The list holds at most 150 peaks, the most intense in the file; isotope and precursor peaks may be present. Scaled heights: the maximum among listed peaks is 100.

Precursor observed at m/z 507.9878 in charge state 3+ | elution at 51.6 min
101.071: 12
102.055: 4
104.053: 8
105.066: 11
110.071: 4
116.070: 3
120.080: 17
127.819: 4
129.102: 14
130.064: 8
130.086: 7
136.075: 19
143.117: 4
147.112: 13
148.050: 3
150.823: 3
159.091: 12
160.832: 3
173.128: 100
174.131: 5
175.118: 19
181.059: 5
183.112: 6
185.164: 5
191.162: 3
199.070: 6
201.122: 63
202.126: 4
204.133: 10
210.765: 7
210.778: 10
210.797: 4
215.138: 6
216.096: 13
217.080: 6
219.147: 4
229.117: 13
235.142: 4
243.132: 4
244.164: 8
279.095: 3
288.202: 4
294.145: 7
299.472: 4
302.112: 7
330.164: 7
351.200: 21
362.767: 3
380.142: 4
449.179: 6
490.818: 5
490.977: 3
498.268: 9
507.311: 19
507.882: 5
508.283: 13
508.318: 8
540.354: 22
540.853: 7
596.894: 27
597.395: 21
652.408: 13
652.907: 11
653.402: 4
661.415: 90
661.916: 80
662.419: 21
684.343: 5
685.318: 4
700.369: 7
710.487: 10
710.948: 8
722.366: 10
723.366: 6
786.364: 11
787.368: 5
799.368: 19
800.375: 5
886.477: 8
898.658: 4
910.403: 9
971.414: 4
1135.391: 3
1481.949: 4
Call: TVELVNRPLLVLR
Probability correct: 99%
Modifications: none
Monoisotopic mass: 1520.9402 Da
Share of listed intensity explained: 55%
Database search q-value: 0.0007
From protein: Fascin (LOC116297236, A0A6P8I187)
Termini: one end was not made by the enzyme
Order not fixed by the main ion series: N6-R7, P8-V11
Fragment matches: a2 = 173.128, y11^2 = 661.415, y11^2 isotope = 661.916, b2 = 201.122, y10^2 = 596.894, y9^2 = 540.354, y10^2 isotope = 597.395, y11^2 2nd isotope = 662.419, y1 = 175.118, y11-H2O^2 = 652.408, VE internal = 229.117, y11-H2O^2 isotope = 652.907, y6 = 710.487, y12^2 = 710.948, y9^2 isotope = 540.853, b3 = 330.164, EL-CO internal = 215.138, b2-H2O = 183.112, y8^2 = 490.818, a2 isotope = 174.131, EL internal = 243.132, immonium E = 102.055, b2 isotope = 202.126, y2 = 288.202

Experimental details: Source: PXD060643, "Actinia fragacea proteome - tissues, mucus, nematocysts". Origin (species): Actinia fragacea. Protease: trypsin. Acquisition instrument: Q Exactive HF.